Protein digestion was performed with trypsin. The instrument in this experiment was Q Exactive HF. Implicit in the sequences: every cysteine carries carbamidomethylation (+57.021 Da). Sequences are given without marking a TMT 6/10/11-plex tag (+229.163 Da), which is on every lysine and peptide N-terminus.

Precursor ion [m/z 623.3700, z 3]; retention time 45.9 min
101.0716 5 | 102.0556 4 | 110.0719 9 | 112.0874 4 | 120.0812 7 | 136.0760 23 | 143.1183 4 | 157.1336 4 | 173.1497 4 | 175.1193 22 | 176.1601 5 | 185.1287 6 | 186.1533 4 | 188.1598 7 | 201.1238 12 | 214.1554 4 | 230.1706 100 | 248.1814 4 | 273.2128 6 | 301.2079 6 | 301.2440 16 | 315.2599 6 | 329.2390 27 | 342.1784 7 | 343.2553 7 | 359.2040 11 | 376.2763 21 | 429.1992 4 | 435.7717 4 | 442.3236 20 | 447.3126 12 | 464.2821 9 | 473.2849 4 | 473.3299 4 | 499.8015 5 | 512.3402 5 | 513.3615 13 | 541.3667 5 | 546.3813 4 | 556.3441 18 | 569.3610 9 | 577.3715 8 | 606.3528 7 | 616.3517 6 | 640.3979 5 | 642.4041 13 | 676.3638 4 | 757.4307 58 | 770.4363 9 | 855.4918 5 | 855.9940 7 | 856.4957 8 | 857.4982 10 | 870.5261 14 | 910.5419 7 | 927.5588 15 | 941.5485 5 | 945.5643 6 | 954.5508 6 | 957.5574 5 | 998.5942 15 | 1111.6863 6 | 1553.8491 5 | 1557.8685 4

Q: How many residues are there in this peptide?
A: Its length is 14 residues.

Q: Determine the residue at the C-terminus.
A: R = arginine.

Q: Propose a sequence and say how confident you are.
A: VLAEN(deam)LAGPGKPSR
Posterior probability: 90%

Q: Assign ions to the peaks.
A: y1 at 175.1193 | y3 at 359.2040 | y6^2 at 435.7717 | y7 at 927.5588 | y7^2 at 464.2821 | y8 at 998.5942 | y8^2 at 499.8015 | y9 at 1111.6863 | y9^2 at 556.3441 | y13^2 at 770.4363 | b1 at 329.2390 | b2 at 442.3236 | b3 at 513.3615 | b4 at 642.4041 | b5 at 757.4307 | b7 at 941.5485 | y3-NH3 at 342.1784 | a1 at 301.2440 | LA-CO internal at 157.1336 | LA internal at 185.1287 | LAEN(deam) internal at 429.1992 | PGK internal at 512.3402 | GPGK internal at 569.3610 | imm(E) at 102.0556 | imm(R-NH3) at 112.0874 | intact tag at 230.1706

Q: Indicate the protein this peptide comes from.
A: Titin (Ttn, A2ASS6), residues 15746 to 15759.

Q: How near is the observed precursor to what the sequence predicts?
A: Taking 623.3717 as the calculated m/z, the error equals -2.7 ppm.